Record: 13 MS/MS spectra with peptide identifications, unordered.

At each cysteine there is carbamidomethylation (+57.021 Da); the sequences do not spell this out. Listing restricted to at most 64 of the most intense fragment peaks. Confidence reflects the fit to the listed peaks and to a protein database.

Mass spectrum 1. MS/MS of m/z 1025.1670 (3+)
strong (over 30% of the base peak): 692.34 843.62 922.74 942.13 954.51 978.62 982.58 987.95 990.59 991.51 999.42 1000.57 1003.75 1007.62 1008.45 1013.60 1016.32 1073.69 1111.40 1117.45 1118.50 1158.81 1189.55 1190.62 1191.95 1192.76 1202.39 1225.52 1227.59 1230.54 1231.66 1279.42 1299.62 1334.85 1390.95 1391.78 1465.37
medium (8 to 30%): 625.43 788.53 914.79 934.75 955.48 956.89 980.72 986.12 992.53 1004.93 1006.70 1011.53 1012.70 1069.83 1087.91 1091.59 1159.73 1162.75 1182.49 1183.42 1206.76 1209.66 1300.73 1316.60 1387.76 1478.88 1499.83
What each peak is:
mz,ion
1191.95,y21^2
1117.45,y9
922.74,b17^2
1189.55,b21^2
1118.50,y9 13C
954.51,y8
692.34,b6
1390.95,b25^2
1227.59,y22^2
1225.52,b22^2
1230.54,y10
1202.39,b11
625.43,y5
1499.83,b14
955.48,y8 13C
Peptide: LDNYDAPDIANIAITNELYEEAFAIFK (90%)
Share of listed intensity explained: 24%
Backbone bonds with an ion: 10 of 26
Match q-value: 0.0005

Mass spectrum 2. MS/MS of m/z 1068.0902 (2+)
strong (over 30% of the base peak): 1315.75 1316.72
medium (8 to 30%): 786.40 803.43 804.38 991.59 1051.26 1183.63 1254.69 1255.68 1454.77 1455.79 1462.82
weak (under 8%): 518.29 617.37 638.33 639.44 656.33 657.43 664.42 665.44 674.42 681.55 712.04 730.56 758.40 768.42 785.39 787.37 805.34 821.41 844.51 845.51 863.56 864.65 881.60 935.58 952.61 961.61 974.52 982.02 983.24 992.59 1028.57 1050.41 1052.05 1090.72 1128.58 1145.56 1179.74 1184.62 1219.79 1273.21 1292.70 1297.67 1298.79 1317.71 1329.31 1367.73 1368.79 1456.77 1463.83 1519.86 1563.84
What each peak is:
mz,ion
1254.69,y11
1454.77,y13
1462.82,a15
1255.68,y11 13C
1183.63,y10
1455.79,y13 13C
1184.62,y10 13C
664.42,b7-NH3
1367.73,y12
863.56,b9-H2O
881.60,b9
952.61,b10
1368.79,y12 13C
665.44,b7-NH3 13C
768.42,b8
681.55,b7
935.58,b10-NH3
Peptide: LGPVTNVSIADPNIVEELVR (90%)
Share of listed intensity explained: 23%
Backbone bonds with an ion: 4 of 19
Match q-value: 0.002

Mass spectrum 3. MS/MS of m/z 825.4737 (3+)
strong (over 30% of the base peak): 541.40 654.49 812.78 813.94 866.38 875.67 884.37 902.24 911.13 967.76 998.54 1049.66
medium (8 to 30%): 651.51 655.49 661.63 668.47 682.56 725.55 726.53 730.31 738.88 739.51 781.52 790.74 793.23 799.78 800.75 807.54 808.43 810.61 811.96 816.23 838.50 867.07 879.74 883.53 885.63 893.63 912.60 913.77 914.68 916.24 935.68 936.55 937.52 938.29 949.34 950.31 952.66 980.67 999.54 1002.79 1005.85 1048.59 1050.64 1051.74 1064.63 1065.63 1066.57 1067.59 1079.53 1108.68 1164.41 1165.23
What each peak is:
mz,ion
967.76,b22^2
902.24,b21-H2O^2
998.54,y10
541.40,y5
654.49,y6
911.13,b21^2
875.67,y19^2 or b20^2
725.55,y7
838.50,b9
738.88,b17^2
999.54,y10 13C
726.53,y7 13C
883.53,y9
682.56,b16^2
790.74,y17^2
661.63,y13^2
655.49,y6 13C
Peptide: IALANAGNLGGGSGPLIDASALPALLK (90%)
Share of listed intensity explained: 37%
Backbone bonds with an ion: 9 of 26
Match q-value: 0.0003
Species: Magallana gigas

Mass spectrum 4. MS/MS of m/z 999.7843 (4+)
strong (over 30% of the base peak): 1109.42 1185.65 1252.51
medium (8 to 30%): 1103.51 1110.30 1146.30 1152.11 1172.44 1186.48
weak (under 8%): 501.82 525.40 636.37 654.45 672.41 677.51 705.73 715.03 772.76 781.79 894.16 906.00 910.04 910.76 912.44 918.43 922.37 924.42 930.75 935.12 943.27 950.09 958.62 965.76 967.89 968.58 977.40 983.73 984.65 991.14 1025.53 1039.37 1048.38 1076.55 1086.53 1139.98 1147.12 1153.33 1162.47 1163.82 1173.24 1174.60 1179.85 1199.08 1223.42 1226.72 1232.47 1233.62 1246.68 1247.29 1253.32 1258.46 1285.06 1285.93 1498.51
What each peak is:
mz,ion
1109.42,y30^3
1185.65,y32^3
1152.11,y31^3
1172.44,y22^2
1103.51,y10
910.04,y17^2
924.42,b16^2
654.45,b6-H2O
715.03,y13^2
672.41,b6
Peptide: LESLTQPLITWNEKPPTTKPPPVPVETPVETNSVEK (90%)
Share of listed intensity explained: 51%
Backbone bonds with an ion: 8 of 35
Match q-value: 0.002
Species: Magallana gigas

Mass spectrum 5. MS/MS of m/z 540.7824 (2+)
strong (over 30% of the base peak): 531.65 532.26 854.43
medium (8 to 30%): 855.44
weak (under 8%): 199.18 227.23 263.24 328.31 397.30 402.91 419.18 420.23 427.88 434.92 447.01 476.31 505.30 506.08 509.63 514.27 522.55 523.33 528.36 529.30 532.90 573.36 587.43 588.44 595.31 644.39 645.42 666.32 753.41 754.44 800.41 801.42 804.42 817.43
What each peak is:
mz,ion
531.65,precursor-H2O^2
854.43,y8
855.44,y8 13C
227.23,b2
753.41,y7
199.18,a2
427.88,y8^2
595.31,y5
754.44,y7 13C
Peptide: ILTSADFADK (90%)
Share of listed intensity explained: 59%
Backbone bonds with an ion: 3 of 9
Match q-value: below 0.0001

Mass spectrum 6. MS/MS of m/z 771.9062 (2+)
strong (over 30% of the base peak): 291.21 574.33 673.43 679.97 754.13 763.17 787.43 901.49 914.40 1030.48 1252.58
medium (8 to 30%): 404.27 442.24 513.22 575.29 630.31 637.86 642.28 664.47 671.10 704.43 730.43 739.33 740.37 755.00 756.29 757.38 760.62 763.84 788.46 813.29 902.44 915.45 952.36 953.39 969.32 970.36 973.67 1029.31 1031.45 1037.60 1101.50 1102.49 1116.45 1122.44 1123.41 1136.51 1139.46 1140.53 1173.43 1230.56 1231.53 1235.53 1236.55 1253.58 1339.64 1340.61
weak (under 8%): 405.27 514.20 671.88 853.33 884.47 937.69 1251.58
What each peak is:
mz,ion
763.17,precursor-H2O^2
574.33,y6
679.97,y14^2
673.43,y7
1030.48,y11
1252.58,b13
901.49,y10
291.21,y3
787.43,y9
1253.58,b13 13C
404.27,y4
969.32,b10
952.36,b10-NH3
1101.50,y12
1235.53,b13-NH3
1031.45,y11 13C
902.44,y10 13C
1139.46,b12
575.29,y6 13C
642.28,b6
756.29,b7
1230.56,y13
970.36,b10 13C
730.43,y8
1339.64,b14
1122.44,b12-NH3
1231.53,y13 13C
788.46,y9 13C
1236.55,b13-NH3 13C
1140.53,b12 13C
1102.49,y12 13C
813.29,b8
739.33,b7-NH3
513.22,b5
953.39,b10-NH3 13C
442.24,b4
757.38,b7 13C
1123.41,b12-NH3 13C
853.33,b9-NH3
884.47,y10-NH3
405.27,y4 13C
Peptide: ALQEAENGGVGLISGK (99%)
Share of listed intensity explained: 73%
Backbone bonds with an ion: 12 of 15
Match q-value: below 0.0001

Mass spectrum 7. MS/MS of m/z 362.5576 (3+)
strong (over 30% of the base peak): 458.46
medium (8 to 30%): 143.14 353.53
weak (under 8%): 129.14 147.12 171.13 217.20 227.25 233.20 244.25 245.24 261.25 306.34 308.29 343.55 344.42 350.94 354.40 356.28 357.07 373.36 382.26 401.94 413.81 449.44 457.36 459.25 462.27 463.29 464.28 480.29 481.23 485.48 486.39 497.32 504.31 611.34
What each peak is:
mz,ion
458.46,y8^2
143.14,a2
401.94,y7^2
171.13,b2
Peptide: GLITTEKPVK (99%)
Share of listed intensity explained: 59%
Backbone bonds with an ion: 2 of 9
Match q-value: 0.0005

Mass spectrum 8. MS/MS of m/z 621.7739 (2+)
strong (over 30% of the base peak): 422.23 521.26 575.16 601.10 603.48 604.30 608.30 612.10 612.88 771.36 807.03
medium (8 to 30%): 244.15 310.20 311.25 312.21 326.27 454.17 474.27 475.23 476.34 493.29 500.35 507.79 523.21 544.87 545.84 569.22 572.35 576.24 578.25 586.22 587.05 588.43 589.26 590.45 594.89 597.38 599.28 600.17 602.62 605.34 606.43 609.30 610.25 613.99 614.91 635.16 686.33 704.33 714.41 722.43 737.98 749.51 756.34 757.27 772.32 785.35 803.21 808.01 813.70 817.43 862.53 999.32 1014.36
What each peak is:
mz,ion
612.88,precursor-H2O^2
608.30,y5
422.23,y3
771.36,y6
521.26,y4
609.30,y5 13C
454.17,b4-H2O
1014.36,y8
772.32,y6 13C
244.15,y2-H2O
507.79,y8^2
704.33,b6-H2O
722.43,b6
Peptide: EVDQYSVCSR (99%)
Share of listed intensity explained: 35%
Backbone bonds with an ion: 5 of 9
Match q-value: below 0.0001

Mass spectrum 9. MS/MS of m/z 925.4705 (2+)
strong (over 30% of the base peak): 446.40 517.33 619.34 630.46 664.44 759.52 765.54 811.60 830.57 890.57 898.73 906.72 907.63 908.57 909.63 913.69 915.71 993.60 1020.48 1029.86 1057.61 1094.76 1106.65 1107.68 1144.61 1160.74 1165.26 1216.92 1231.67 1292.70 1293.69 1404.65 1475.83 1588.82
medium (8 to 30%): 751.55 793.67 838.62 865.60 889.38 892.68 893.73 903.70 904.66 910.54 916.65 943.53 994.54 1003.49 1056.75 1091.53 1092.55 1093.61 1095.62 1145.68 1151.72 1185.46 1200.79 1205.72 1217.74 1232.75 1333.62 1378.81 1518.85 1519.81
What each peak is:
mz,ion
1231.67,y12
830.57,y8
1020.48,b9
446.40,y4
630.46,y6
517.33,y5
619.34,b5
1404.65,b13
811.60,y15^2
759.52,y7
1144.61,y11
1057.61,y10
1588.82,b15
1475.83,b14
1333.62,b12
1232.75,y12 13C
1091.53,b10
889.38,b8-H2O
1378.81,y13
943.53,y9
1003.49,b9-NH3
1145.68,y11 13C
Peptide: DIENFSSNIAELAALSR (99%)
Share of listed intensity explained: 41%
Backbone bonds with an ion: 13 of 16
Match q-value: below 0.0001

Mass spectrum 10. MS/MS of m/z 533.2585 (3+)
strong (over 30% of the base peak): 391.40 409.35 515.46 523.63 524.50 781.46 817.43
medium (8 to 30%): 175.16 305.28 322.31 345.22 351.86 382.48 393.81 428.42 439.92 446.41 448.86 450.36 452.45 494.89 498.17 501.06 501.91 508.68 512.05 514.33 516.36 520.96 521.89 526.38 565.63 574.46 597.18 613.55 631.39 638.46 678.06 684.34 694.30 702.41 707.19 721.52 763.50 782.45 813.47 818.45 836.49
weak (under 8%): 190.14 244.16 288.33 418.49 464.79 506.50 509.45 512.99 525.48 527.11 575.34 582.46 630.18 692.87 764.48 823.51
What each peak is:
mz,ion
391.40,y6^2
817.43,b9
409.35,b9^2
781.46,y6
448.86,y7^2 or b10-H2O^2
702.41,b8
818.45,b9 13C
684.34,y5 or b8-H2O
175.16,y1
631.39,b7
322.31,y2
782.45,y6 13C
351.86,b8^2
450.36,y3
446.41,b4
Peptide: KTESGAGADPSFQFR (99%)
Share of listed intensity explained: 35%
Backbone bonds with an ion: 7 of 14
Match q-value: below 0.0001

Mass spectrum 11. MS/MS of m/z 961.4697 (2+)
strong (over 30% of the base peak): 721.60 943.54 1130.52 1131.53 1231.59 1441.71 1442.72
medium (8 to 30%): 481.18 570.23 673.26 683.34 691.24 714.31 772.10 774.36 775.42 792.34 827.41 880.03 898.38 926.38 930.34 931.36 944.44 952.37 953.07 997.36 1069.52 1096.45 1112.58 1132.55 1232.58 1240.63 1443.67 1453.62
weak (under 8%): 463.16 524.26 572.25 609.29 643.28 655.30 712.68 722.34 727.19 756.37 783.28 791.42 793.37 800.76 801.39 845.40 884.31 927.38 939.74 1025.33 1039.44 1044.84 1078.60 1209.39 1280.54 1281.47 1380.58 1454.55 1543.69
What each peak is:
mz,ion
1130.52,y10
1441.71,y13
1442.72,y13 13C
721.60,y13^2
1231.59,y11
1112.58,y10-H2O
774.36,b7-H2O or y7-NH3
772.10,y14^2
1232.58,y11 13C
827.41,y15-H2O^2
792.34,b7
481.18,b4
952.37,precursor-H2O^2
880.03,y16^2
691.24,b6
673.26,b6-H2O
793.37,b7 13C
463.16,b4-H2O
791.42,y7
Peptide: YSETPITPELEMLAAEK (90%)
Share of listed intensity explained: 54%
Backbone bonds with an ion: 6 of 16
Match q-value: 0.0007

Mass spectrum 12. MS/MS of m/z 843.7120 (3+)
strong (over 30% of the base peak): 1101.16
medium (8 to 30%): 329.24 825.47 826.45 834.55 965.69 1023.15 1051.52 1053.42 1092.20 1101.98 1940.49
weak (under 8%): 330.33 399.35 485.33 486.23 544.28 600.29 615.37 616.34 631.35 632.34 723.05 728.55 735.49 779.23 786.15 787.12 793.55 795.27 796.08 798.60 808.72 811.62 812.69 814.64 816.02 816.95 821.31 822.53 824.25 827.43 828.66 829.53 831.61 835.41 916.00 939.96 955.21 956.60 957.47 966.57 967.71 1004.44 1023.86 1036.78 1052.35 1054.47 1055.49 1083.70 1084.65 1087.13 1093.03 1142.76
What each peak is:
mz,ion
1101.16,b19^2
329.24,y3
1092.20,b19-H2O^2
1023.15,b17^2
965.69,b16^2
1051.52,b18^2
600.29,y6
485.33,y5
916.00,b15^2
787.12,b13^2
957.47,y9
956.60,b16-H2O^2
486.23,y5 13C
Peptide: KQQEVEEDQEEEAEEVDGVPGR (90%)
Share of listed intensity explained: 49%
Backbone bonds with an ion: 6 of 21
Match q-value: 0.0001

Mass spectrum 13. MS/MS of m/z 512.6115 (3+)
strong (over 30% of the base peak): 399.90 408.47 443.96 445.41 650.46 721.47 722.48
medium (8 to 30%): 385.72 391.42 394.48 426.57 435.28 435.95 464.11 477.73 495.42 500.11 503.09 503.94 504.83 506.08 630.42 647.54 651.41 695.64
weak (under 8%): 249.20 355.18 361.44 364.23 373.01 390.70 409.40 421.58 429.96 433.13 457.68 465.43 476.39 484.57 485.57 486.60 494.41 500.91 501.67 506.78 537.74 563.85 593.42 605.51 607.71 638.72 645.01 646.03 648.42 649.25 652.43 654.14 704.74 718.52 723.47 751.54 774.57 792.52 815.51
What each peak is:
mz,ion
721.47,y7
408.47,b7^2
650.46,y6
443.96,b8^2
445.41,y9^2
722.48,y7 13C
651.41,y6 13C
647.54,b5
695.64,b13^2 or y13-H2O^2
630.42,b5-NH3
593.42,y5
361.44,y7^2
792.52,y8
815.51,b7
648.42,b5 13C
Peptide: KKFENPAAGEAFVK (99%)
Share of listed intensity explained: 49%
Backbone bonds with an ion: 5 of 13
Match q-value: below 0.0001

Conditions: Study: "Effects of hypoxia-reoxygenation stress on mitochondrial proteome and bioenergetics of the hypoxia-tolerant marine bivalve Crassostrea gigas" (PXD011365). Material from Magallana gigas was analysed. The digestion used trypsin. Expect fragment mass errors of up to 0.5 m/z.